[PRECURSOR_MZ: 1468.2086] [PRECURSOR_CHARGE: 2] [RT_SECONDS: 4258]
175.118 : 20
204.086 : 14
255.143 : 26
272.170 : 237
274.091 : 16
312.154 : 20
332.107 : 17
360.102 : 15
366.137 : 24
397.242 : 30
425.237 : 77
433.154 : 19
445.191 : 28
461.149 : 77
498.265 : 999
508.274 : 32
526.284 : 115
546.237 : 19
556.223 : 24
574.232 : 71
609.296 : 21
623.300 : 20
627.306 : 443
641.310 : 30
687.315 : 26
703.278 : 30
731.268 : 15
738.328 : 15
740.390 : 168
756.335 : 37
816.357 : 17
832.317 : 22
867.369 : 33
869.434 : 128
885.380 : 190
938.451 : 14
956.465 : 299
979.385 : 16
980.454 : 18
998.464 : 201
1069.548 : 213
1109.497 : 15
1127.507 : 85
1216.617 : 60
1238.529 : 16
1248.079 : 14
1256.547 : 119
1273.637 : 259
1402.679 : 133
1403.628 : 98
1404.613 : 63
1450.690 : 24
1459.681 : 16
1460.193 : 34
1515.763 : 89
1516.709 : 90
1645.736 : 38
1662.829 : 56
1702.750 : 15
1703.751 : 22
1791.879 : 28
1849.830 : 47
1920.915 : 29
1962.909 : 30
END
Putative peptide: QTVLTDDEIEEFLEGFLSELEPEPR
Match probability: 99%
Precursor error: +0.1 ppm
Protein match: Adipocyte enhancer-binding protein 1 (AEBP1, Q8IUX7)
Residues: 26-50
Organism: Homo sapiens
Neutral mass: 2934.403 Da
Fragment assignments:
175.118 y1
255.143 y2-17
272.170 y2
312.154 b3-17
332.107 internal-TDD
360.102 internal-DDE
425.237 b4-17
445.191 internal-LTDD
461.149 internal-TDDE
498.265 y4
526.284 b5-17
609.296 y5-18
627.306 y5
641.310 b6-17
740.390 y6
756.335 b7-17
869.434 y7
885.380 b8-17
938.451 y8-18
956.465 y8
998.464 b9-17
1069.548 y9
1127.507 b10-17
1216.617 y10
1256.547 b11-17
1273.637 y11
1402.679 y12
1403.628 b12-17
1459.681 precursor-17^2+
1460.193 precursor-17^2+ iso1
1515.763 y13
1516.709 b13-17
1645.736 b14-17
1662.829 y14
1702.750 b15-17
1703.751 b15-17 iso1
1791.879 y15
1849.830 b16-17
1920.915 y16
1962.909 b17-17

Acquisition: Organism: Homo sapiens. The sample: material: urine. Fragmented by HCD.